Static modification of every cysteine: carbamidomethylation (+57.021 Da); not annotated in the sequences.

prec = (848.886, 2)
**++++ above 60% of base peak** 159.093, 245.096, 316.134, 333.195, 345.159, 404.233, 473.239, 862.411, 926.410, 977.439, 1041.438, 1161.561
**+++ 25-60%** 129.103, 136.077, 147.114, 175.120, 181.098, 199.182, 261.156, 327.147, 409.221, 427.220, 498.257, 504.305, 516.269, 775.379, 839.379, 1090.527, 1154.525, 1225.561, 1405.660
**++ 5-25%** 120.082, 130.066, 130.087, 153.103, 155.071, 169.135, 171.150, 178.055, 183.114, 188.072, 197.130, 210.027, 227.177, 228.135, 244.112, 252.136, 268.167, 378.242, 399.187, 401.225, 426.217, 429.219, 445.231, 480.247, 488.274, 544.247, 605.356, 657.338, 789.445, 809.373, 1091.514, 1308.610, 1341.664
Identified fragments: y1 +R = 175.120, y3 +FS = 409.221, y7 = 839.379, y8 +S = 926.410, y9 +D = 1041.438, y10 +I = 1154.525, y11 +A = 1225.561, b2 +LN = 228.135, y7-CH4SO = 775.379, y8-CH4SO = 862.411, y9-CH4SO = 977.439, y10-CH4SO = 1090.527, y11-CH4SO = 1161.561, y13-CH4SO = 1405.660, Imm-F = 120.082
Proposed peptides:
* LNPM[Oxidation]AIDSPAM[Oxidation]DFSR [0.99]
Molecular formula: C71H113N19O25S2
Theoretical neutral mass: 1695.7596 Da
Cleavages seen: 8 of 14
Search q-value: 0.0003
Stretches of unproven order: L1-N2, P3-M4, P9-D12, F13-S14

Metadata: Sample: Homo sapiens. Sample conditions: strain: Jurkat clone E6-1; material: cells; medium: RPMI-1640 with 10% FBS. Enzymatic digestion was performed using trypsin. Data were collected on Q Exactive. Where isotope peaks gave a fragment's charge, it was converted to its singly charged m/z.